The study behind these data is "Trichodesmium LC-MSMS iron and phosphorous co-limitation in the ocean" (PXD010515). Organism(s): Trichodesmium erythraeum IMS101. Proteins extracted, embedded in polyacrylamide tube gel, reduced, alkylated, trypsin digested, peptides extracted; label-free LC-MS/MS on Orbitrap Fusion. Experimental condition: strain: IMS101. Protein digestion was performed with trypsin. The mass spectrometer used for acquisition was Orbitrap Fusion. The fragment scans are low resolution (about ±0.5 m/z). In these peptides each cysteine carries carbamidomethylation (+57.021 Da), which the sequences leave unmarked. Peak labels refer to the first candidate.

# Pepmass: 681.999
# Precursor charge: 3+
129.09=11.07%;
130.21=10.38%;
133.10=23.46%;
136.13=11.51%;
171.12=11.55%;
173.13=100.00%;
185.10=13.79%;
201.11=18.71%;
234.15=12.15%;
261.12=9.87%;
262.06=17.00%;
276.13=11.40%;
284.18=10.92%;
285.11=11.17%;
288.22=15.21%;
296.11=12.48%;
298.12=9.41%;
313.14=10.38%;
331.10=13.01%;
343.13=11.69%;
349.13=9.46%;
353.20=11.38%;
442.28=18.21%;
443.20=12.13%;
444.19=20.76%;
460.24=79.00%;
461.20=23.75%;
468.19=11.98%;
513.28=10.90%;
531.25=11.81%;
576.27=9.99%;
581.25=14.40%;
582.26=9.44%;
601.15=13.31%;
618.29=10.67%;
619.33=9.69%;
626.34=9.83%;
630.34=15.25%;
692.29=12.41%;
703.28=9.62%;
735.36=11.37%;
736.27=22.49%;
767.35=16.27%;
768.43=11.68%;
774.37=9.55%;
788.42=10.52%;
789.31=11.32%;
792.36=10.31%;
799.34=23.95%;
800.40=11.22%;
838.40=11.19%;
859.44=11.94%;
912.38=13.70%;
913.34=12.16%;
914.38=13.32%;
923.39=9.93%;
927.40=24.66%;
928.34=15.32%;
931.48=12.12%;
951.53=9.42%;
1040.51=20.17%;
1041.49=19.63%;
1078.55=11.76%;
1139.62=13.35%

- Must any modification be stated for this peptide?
  Nope.

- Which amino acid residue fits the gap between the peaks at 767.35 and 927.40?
  The spacing comes out at 160.05. That corresponds to cysteine (C) with carbamidomethylation, residue mass 160.03.

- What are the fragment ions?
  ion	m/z
y2	276.13
y4	460.24
y6	630.34
y7	767.35
y8	927.40
y9	1040.51
y10	1139.62
y12 2+	692.29
b2	201.11
b13 2+	736.27
y1-H2O	129.09
b3-H2O	343.13
b4-H2O	444.19
b5-H2O	531.25
a2	173.13
y4 M+1	461.20
y8 M+1	928.34

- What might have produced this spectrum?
  SICTSINEVICHGIPSEK (secure, 99%)

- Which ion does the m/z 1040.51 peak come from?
  m/z: 1040.51 | Ion: y9 | Description: the last 9 residues (ICHGIPSEK), charge 1+

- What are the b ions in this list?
  b2 and b13.

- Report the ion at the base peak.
  For m/z 173.13, the assignment is a2: the first 2 residues (SI), charge 1+, minus CO.

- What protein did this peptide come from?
  Methionine aminopeptidase (map, Q119F6), residues 70 to 87.